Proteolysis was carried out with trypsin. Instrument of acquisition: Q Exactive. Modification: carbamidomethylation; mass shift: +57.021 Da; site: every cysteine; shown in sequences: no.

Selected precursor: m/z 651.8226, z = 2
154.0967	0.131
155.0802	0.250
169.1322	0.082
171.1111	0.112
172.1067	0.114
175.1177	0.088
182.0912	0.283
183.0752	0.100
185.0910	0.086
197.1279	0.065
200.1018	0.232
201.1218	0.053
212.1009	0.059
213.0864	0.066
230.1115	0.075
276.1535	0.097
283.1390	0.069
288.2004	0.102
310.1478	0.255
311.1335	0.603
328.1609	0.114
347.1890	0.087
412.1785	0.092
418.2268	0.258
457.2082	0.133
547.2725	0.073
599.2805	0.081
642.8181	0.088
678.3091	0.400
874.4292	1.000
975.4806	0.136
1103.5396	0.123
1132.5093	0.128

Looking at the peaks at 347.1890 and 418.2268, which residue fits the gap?
The gap equals 71.0378 and corresponds to alanine (A), which has a residue mass of 71.0371.

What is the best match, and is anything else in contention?
QAQTPVMEAAEK (high)

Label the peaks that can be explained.
874.4292 [y8], 311.1335 [b3-NH3], 678.3091 [y6], 182.0912 [b2-H2O], 418.2268 [y4], 310.1478 [b3-H2O], 200.1018 [b2], 975.4806 [y9], 457.2082 [int PVME], 1103.5396 [y10], 172.1067 [a2], 328.1609 [b3], 183.0752 [b2-NH3], 276.1535 [y2], 412.1785 [b4-NH3], 642.8181 [precursor-H2O^2+], 347.1890 [y3], 169.1322 [int PV-CO], 599.2805 [int PVMEAA], 230.1115 [int QT], 547.2725 [y5], 197.1279 [int PV], 212.1009 [int QT-H2O]

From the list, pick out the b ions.
b2 and b3.